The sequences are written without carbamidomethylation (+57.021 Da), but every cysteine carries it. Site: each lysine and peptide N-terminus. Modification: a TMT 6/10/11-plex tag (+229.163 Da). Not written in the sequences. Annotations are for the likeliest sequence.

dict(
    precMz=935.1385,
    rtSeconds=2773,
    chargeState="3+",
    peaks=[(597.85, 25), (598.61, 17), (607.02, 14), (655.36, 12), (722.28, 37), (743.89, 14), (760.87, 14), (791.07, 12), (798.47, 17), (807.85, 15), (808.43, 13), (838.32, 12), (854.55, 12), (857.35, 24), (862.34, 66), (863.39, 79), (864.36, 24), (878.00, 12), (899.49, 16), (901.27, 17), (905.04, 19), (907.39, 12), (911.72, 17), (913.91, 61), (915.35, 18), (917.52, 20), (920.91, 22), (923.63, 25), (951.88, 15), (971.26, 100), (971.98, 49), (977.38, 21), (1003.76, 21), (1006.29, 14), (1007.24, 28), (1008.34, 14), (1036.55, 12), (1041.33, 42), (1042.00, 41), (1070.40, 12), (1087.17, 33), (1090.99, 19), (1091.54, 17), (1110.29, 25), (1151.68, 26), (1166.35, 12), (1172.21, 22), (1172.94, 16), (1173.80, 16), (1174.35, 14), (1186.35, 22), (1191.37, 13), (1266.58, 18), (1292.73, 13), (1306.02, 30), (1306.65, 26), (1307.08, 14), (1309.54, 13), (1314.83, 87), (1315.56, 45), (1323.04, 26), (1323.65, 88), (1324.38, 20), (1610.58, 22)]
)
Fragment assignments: {"597.85": "b_6++", "655.36": "b_7++", "722.28": "b_4", "807.85": "b_10++", "857.35": "b_11++", "862.34": "y_7", "905.04": "b_12-H2O++", "913.91": "b_12++", "971.26": "b_13++", "977.38": "y_8", "1007.24": "b_14++", "1041.33": "y_16++", "1087.17": "b_15++", "1172.94": "y_18++", "1292.73": "b_7-NH3", "1309.54": "b_7", "1314.83": "b_19++"}
Peptide: TEFDKDN(deam)GFTVLDACQVNDR
Probability: 90%
Theoretical neutral mass: 2802.3536 Da; Error: +14.3 ppm; Cleavages seen: 11 of 19; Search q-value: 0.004; Source protein: Agmatinase (speB, P60652); Neutral mass: 2802.394 Da; Stretches of unproven order: T1-E2, F3-D4, K5-D6, G8-T10, Q16-D19

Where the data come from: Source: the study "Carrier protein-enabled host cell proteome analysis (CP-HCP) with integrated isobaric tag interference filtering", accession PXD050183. organism=Escherichia coli. Recorded for this sample: strain: DH5-alpha; material: cell lysate digest; medium: LB broth. Protease for the digest: trypsin. Recorded with CID fragmentation (instrument: Orbitrap Fusion). Fragment tolerance: 0.5 m/z.